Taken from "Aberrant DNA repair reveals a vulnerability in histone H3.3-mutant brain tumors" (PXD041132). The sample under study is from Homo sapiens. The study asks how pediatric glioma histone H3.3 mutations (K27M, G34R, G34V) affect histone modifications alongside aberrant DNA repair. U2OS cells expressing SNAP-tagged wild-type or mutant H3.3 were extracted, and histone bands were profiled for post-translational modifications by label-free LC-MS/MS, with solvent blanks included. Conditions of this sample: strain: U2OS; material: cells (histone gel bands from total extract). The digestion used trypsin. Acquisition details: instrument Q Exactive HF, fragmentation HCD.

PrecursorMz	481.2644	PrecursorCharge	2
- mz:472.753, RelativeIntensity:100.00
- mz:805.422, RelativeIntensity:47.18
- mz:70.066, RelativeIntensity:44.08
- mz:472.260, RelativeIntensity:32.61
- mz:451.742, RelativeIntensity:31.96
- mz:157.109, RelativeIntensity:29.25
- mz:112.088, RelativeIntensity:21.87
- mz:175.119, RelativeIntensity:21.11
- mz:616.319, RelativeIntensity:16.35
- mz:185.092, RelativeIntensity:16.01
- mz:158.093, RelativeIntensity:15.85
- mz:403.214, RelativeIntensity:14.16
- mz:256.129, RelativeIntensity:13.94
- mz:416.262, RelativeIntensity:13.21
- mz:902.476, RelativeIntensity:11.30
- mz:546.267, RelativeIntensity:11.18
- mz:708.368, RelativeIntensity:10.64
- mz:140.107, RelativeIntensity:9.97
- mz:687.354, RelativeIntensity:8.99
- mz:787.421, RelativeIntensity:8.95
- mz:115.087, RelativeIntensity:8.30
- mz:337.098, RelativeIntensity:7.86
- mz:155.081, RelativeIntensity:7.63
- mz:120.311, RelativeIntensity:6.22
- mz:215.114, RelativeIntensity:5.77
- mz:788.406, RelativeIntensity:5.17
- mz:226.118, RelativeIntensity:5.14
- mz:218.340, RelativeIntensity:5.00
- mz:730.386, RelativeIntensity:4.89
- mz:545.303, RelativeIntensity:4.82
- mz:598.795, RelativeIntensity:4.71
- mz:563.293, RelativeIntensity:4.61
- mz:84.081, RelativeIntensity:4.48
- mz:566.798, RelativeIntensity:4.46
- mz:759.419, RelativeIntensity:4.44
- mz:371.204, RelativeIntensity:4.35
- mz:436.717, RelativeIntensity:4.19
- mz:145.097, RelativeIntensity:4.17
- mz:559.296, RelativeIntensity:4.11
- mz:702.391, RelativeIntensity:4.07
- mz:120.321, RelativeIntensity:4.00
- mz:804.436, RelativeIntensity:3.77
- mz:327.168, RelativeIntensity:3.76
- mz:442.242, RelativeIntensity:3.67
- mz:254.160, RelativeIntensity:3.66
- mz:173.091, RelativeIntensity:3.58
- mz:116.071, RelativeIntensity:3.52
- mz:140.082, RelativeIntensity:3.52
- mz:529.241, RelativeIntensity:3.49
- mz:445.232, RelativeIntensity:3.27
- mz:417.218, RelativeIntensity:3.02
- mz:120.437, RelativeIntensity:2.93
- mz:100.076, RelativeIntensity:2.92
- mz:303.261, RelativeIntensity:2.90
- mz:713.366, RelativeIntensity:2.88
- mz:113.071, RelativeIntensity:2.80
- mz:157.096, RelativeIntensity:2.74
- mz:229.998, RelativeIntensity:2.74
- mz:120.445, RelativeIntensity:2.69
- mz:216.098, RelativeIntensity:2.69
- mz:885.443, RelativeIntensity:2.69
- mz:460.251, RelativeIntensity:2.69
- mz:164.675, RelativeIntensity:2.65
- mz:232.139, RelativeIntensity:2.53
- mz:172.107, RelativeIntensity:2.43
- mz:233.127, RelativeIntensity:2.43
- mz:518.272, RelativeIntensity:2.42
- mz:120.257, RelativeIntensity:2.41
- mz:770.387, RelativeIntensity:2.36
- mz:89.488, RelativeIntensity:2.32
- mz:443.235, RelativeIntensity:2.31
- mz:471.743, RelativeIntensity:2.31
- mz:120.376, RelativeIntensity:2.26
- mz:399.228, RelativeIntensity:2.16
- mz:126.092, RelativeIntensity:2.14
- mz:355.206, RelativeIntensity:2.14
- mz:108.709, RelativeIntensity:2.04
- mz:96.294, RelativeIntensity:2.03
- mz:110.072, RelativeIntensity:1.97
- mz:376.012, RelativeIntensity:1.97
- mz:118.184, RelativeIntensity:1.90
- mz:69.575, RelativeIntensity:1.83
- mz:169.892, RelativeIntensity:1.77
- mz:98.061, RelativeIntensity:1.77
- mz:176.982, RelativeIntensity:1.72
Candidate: RPYEK[Propionyl]GR, probability 90%
Modifications: propionylation on K5
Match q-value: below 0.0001
Order not fixed by the main ion series: none
Peaks accounted for:
p-NH3^2 472.753
y6 805.422
imm(P) 70.066
p-H2O^2 472.260
y1-H2O 157.109
imm(R-NH3) 112.088
y1 175.119
y1-NH3 158.093
y6^2 403.214
y3 416.262
b4 546.267
y5 708.368
b6 787.421
y2-NH3 215.114
y6-NH3 788.406
b5 730.386
y4 545.303
a6 759.419
a5 702.391
b2 254.160
b4-NH3 529.241
b3 417.218
b5-NH3 713.366
y2 232.139
a4 518.272
b6-NH3 770.387
y3-NH3 399.228